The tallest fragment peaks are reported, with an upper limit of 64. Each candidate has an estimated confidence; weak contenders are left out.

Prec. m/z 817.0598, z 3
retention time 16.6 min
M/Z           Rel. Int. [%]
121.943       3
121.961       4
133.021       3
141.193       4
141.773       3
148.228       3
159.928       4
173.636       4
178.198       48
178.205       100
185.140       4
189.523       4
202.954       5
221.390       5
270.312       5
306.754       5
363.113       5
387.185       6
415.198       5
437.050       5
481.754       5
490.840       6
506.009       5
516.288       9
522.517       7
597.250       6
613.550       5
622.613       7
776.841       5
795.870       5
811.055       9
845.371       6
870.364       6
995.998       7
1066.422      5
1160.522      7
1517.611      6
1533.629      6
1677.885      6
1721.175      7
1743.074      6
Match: VQSQEETRSDEEDRASEPK[TMT6plex] [uncertain]
Neutral mass: 2448.158 Da
Explained peaks:
811.055 → precursor-18(3+)
516.288 → y7(2+)
1160.522 → b10
845.371 → b14(2+)
1533.629 → b13

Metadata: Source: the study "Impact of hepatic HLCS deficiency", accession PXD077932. The specimen is from Mus musculus. The enzyme used for digestion was trypsin. These are HCD spectra acquired on Orbitrap Fusion Lumos.